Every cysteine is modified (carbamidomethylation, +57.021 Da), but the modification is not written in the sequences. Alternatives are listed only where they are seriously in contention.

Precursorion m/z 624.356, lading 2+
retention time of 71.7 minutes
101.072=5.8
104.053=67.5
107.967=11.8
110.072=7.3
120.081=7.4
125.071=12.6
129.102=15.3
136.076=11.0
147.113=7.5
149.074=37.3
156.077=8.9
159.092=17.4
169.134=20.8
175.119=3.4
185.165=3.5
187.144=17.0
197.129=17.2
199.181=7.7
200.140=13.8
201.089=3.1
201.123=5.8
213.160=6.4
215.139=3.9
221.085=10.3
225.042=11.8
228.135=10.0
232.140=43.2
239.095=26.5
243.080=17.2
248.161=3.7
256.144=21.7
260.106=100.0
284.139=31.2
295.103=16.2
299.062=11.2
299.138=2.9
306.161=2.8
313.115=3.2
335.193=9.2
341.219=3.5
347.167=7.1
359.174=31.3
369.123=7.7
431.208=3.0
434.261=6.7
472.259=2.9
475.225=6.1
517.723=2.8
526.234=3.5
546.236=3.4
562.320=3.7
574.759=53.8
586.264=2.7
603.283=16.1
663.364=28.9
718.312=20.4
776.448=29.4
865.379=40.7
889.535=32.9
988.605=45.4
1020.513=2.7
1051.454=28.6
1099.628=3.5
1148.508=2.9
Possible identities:
- MQVLLTQVSTK	99%
Modified residues: none
Formula: C54H98N14O17S
Calculated monoisotopic mass: 1246.6955 Da
Backbone bonds with an ion: 9 of 10
Protein: Tripartite motif-containing protein 10 (TRIM10, Q9UDY6)
Protein positions: 171-181
Organism: Homo sapiens
Observed mass: 1246.697 Da
Residues the ladder does not order: M1-Q2
Marked peaks: y1 +K (147.113), y2 +T (248.161), y3 +S (335.193), y4 +V (434.261), y5 +Q (562.320), y6 +T (663.364), y7 +L (776.448), y8 +L (889.535), y9 +V (988.605), b2 +MQ (260.106), b3 +V (359.174), b4 +L (472.259), y1-H2O (129.102), y10-NH3 (1099.628), b2-NH3 (243.080), int. QVL (341.219), imm. Q (101.072), imm. M (104.053)

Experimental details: The sample was obtained from Homo sapiens. Sample conditions: material: cord blood-derived erythroid cells; method: label-free, Q Exactive. The protease used was trypsin. Fragmented by HCD.